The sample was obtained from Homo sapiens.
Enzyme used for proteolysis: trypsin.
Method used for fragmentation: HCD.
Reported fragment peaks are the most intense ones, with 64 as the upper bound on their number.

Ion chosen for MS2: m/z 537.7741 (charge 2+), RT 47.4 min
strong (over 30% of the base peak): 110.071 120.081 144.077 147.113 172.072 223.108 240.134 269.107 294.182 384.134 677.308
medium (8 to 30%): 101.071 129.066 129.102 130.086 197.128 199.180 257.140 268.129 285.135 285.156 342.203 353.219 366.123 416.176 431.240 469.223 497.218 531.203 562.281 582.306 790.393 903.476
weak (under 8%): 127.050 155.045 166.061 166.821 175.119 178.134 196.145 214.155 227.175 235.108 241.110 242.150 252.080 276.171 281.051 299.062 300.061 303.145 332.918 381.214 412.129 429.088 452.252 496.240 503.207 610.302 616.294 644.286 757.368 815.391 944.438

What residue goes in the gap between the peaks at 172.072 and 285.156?
The gap amounts to 113.084; the matching residue is leucine or isoleucine (L/I) at residue mass 113.084.

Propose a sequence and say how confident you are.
{"[+43.0058]-QLLDMHFK": 0.99}

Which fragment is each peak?
mz,ion
101.071,immonium Q
110.071,immonium H
120.081,immonium F
129.102,y1-H2O+
130.086,y1-NH3+
144.077,a1+
147.113,y1+
172.072,b1+
199.180,internal-LL-CO
227.175,internal-LL
241.110,internal-MH-CO
257.140,internal-HF-CO
268.129,b2-NH3+
269.107,internal-MH
276.171,y2-H2O+
285.135,internal-HF
285.156,b2+
294.182,y2+
342.203,internal-LLD
381.214,b3-NH3+
384.134,internal-DMH
416.176,internal-MHF
431.240,y3+
496.240,b4-NH3+
497.218,internal-LDMH
531.203,internal-DMHF
562.281,y4+
677.308,y5+
790.393,y6+
903.476,y7+

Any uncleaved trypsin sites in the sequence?
Missed sites: 0.

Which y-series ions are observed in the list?
y1, y2, y3, y4, y5, y6 and y7.

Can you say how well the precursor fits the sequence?
Expected m/z 537.7737; deviation +0.8 ppm.